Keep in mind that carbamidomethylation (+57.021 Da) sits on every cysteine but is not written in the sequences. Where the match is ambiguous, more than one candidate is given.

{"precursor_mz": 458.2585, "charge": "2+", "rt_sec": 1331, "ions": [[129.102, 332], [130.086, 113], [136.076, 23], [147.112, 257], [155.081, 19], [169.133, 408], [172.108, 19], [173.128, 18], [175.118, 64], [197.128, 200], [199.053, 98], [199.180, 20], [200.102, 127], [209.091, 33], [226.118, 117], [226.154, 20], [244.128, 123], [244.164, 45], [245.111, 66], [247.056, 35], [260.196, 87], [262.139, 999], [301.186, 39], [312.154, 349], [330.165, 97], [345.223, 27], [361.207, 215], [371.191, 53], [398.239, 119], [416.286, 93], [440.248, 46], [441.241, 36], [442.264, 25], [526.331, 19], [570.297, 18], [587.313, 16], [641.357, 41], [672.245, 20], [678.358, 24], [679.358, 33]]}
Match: KPSLDDLK (90%)
PTMs: none; Bonds covered: 3 of 7; Protein match: Probable E3 ubiquitin-protein ligase HERC4 (Herc4, Q6PAV2); Location: 828-835; Observed mass: 914.502 Da; Residues whose order the peaks leave open: K1-P2, S3-D6
Fragment assignments:
y1 147.112
y2 260.196
b2 226.154
y1-H2O 129.102
y1-NH3 130.086

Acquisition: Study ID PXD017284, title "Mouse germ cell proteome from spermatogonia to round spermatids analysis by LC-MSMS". The sample was obtained from Mus musculus. Experimental condition: material: male germ cells; fraction: fraction 2. Digestion: trypsin. Data were collected with HCD fragmentation on Q Exactive HF.